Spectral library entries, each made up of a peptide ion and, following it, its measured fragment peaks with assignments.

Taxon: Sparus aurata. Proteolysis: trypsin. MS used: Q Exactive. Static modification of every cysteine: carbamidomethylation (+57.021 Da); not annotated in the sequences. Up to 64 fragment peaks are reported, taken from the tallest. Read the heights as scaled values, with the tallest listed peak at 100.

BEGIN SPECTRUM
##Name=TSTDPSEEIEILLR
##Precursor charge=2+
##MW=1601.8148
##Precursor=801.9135
| mass/charge | Intensity | ion |
| ---: | ---: | ---: |
| 110.496 | 11 |  |
| 120.081 | 21 |  |
| 138.605 | 11 |  |
| 161.092 | 16 | a2 |
| 163.828 | 10 |  |
| 171.077 | 11 | b2-H2O |
| 175.119 | 18 | y1 |
| 189.087 | 31 | b2 |
| 196.439 | 14 |  |
| 228.488 | 12 |  |
| 284.648 | 11 |  |
| 416.023 | 13 |  |
| 441.994 | 16 |  |
| 601.268 | 13 |  |
| 756.497 | 30 | y6 |
| 871.221 | 12 |  |
| 885.538 | 14 | y7 |
| 887.333 | 14 |  |
| 930.460 | 13 |  |
| 1014.584 | 16 | y8 |
| 1101.614 | 29 | y9 |
| 1198.669 | 100 | y10 |
| 1278.674 | 12 |  |
END SPECTRUM
ID confidence: 99%

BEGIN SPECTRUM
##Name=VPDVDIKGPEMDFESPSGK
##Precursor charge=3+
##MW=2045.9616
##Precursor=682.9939
| mass/charge | Intensity | ion |
| ---: | ---: | ---: |
| 147.112 | 30 | y1 |
| 157.097 | 13 |  |
| 159.112 | 41 |  |
| 169.133 | 25 | a2 |
| 171.148 | 100 |  |
| 173.128 | 18 |  |
| 175.118 | 19 |  |
| 185.091 | 31 |  |
| 187.107 | 21 | y2-NH3 |
| 197.128 | 18 | b2 |
| 199.070 | 13 |  |
| 199.143 | 39 |  |
| 201.122 | 22 |  |
| 204.134 | 18 | y2 |
| 213.086 | 67 |  |
| 223.107 | 15 |  |
| 234.144 | 17 |  |
| 237.122 | 13 |  |
| 244.092 | 28 |  |
| 256.164 | 25 |  |
| 268.092 | 25 |  |
| 286.102 | 39 |  |
| 312.154 | 34 | b3 |
| 330.128 | 28 | int DVD |
| 357.176 | 18 |  |
| 358.206 | 16 |  |
| 376.192 | 16 |  |
| 385.170 | 33 |  |
| 388.217 | 47 | y4 |
| 427.180 | 36 | int PDVD |
| 441.866 | 12 |  |
| 475.249 | 37 | y5 |
| 540.263 | 12 | int PDVDI |
| 579.279 | 13 | y16^3+ |
| 580.281 | 17 |  |
| 604.294 | 15 | y6 |
| 622.259 | 17 |  |
| 649.969 | 76 | y18^3+ |
| 661.796 | 13 |  |
| 664.328 | 14 |  |
| 694.368 | 17 |  |
| 704.821 | 25 | y13^2+ |
| 708.320 | 15 |  |
| 751.301 | 46 |  |
| 751.360 | 20 | y7 |
| 761.363 | 25 | y14^2+ |
| 818.876 | 18 | y15^2+ |
| 821.403 | 15 |  |
| 850.368 | 80 |  |
| 866.385 | 25 | y8 |
| 868.411 | 23 | y16^2+ |
| 908.436 | 28 |  |
| 922.478 | 29 |  |
| 925.922 | 36 | y17^2+ |
| 963.452 | 68 |  |
| 974.449 | 17 | y18^2+ |
| 997.424 | 17 | y9 |
| 1037.477 | 18 |  |
| 1061.540 | 14 |  |
| 1062.530 | 15 |  |
| 1165.536 | 82 |  |
| 1223.519 | 20 | y11 |
| 1280.542 | 54 | y12 |
| 1408.631 | 15 | y13 |
END SPECTRUM
ID confidence: 99%